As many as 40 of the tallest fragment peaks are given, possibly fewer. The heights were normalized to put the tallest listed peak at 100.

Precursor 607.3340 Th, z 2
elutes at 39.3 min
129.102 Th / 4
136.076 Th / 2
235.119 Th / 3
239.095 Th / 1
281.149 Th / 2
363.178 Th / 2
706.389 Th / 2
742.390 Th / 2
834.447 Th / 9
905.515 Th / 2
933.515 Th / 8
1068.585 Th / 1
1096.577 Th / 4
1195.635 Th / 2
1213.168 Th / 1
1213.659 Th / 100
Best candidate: KLTEPHQVYV
Probability correct: 0.99
Runners-up: none
Formula: C56H88N14O16
Mass error: +2.6 ppm
Explained intensity: 93%
Backbone bonds with an ion: 5 of 9
Protein match: Origin recognition complex subunit 1 (ORC1, Q13415)
Location: 572-581
Measured neutral mass: 1212.653 Da
Order not shown by the fragments: K1-E4, P5-H6
Annotated peaks:
  281.15 y2
  742.39 y6
  706.39 b6
  834.45 b7
  933.52 b8
  1096.58 b9
  905.52 a8
  1068.59 a9
  1213.66 p
  363.18 internal PHQ
  136.08 immonium Y

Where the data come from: The analysed material came from Homo sapiens. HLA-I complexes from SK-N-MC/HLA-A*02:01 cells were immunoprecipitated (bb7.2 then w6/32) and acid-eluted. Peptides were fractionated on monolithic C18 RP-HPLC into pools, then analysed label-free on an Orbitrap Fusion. Conditions of this sample: run type: fraction series; strain: SK-N-MC expressing HLA-A*02:01; material: cells; health: Ewing sarcoma; treatment: untreated; extract: HLA class I peptides (bb7.2 immunoprecipitation); fraction: 6. The peptides under study were measured in the absence of a protease digestion step. The mass spectrometer used for acquisition was Orbitrap Fusion.